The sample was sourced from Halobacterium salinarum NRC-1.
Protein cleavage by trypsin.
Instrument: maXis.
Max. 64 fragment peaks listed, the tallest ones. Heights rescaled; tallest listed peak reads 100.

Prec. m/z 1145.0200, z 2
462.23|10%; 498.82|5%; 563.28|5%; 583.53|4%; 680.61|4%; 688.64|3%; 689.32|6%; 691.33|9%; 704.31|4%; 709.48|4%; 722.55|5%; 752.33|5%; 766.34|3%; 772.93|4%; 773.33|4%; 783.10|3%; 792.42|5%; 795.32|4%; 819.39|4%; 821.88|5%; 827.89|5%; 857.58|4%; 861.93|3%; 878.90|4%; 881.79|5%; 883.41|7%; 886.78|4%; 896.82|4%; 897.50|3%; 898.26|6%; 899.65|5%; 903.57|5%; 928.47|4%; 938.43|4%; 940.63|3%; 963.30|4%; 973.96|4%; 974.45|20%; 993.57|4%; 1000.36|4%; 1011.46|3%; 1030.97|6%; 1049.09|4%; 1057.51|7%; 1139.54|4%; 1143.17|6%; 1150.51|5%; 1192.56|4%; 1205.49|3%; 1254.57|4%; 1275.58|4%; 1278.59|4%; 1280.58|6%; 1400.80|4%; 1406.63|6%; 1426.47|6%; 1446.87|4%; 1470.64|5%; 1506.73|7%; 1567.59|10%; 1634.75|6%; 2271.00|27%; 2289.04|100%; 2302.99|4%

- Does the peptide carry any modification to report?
  No modification to report.

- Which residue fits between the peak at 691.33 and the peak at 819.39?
  The match is glutamine (Q): gap 128.06, residue mass 128.06.

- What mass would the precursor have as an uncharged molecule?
  (m/z − 1.00728) × 2 = 2288.025 Da.

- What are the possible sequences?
    EVNPSQEVQQAMEQQTSAER - 99%

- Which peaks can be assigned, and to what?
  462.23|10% y4; 498.82|5% ?; 563.28|5% y5; 583.53|4% ?; 680.61|4% ?; 688.64|3% ?; 689.32|6% ?; 691.33|9% y6; 704.31|4% ?; 709.48|4% ?; 722.55|5% ?; 752.33|5% ?; 766.34|3% b7-H2O; 772.93|4% ?; 773.33|4% ?; 783.10|3% ?; 792.42|5% ?; 795.32|4% ?; 819.39|4% y7; 821.88|5% ?; 827.89|5% ?; 857.58|4% ?; 861.93|3% ?; 878.90|4% ?; 881.79|5% ?; 883.41|7% b8; 886.78|4% ?; 896.82|4% ?; 897.50|3% ?; 898.26|6% ?; 899.65|5% ?; 903.57|5% ?; 928.47|4% ?; 938.43|4% ?; 940.63|3% ?; 963.30|4% ?; 973.96|4% y17++; 974.45|20% ?; 993.57|4% ?; 1000.36|4% ?; 1011.46|3% b9; 1030.97|6% y18++; 1049.09|4% ?; 1057.51|7% ?; 1139.54|4% b10; 1143.17|6% ?; 1150.51|5% y10; 1192.56|4% b11-H2O; 1205.49|3% ?; 1254.57|4% ?; 1275.58|4% ?; 1278.59|4% y11; 1280.58|6% ?; 1400.80|4% ?; 1406.63|6% y12; 1426.47|6% ?; 1446.87|4% ?; 1470.64|5% b13; 1506.73|7% ?; 1567.59|10% ?; 1634.75|6% y14; 2271.00|27% ?; 2289.04|100% precursor; 2302.99|4% ?

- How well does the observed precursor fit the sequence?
  Theory gives m/z 1145.0242; the error is then -3.7 ppm.

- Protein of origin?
  Bifunctional short chain isoprenyl diphosphate synthase (ids, Q9HSA8), residues 187 to 206.